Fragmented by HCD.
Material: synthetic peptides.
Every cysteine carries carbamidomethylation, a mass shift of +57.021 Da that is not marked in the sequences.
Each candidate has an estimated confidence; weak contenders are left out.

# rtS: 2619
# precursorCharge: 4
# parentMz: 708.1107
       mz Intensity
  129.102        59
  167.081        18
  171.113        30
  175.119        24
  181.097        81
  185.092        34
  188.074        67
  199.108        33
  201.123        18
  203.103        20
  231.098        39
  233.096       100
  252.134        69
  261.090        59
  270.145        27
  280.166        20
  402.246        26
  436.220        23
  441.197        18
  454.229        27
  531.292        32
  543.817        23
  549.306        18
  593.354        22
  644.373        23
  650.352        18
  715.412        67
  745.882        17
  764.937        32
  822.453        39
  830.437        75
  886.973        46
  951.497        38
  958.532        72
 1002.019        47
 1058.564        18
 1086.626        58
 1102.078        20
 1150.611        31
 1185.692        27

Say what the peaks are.
175.12 y1 +R, 402.25 y3 +NL, 531.29 y4 +E, 644.37 y5 +L, 715.41 y6 +A, 830.44 y7 +D, 958.53 y8 +K, 1086.63 y9 +K, 543.82 y9^2, 1185.69 y10 +V, 593.35 y10^2, 764.94 y13^2 +LTE, 822.45 y14^2 +D, 886.97 y15^2 +E, 951.50 y16^2 +E, 1002.02 y17^2 +T, 1058.56 y18^2 +L, 1102.08 y19^2 +S, 1150.61 y20^2 +P, 261.09 b2 +ME, 233.10 a2, 167.08 internal PS-H2O, 171.11 internal PT-CO, 181.10 internal PT-H2O, 185.09 internal PS, 199.11 internal PT, 201.12 internal SL, 203.10 internal TE-CO, 231.10 internal TE, 252.13 internal PTA-H2O, 270.15 internal PTA, 454.23 internal PTAPS

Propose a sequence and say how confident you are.
MEPTAPSLTEEDLTEVKKDALENLR
Reliability: 99%

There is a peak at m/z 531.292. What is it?
The m/z 531.292 peak is y4, meaning the last 4 residues (ENLR), charge 1+.

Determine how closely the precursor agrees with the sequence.
The mass error is +0.8 ppm, as the calculated m/z is 708.1101.

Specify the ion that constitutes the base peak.
m/z: 233.096 | Ion: a2 | Description: the first 2 residues (ME), charge 1+, minus CO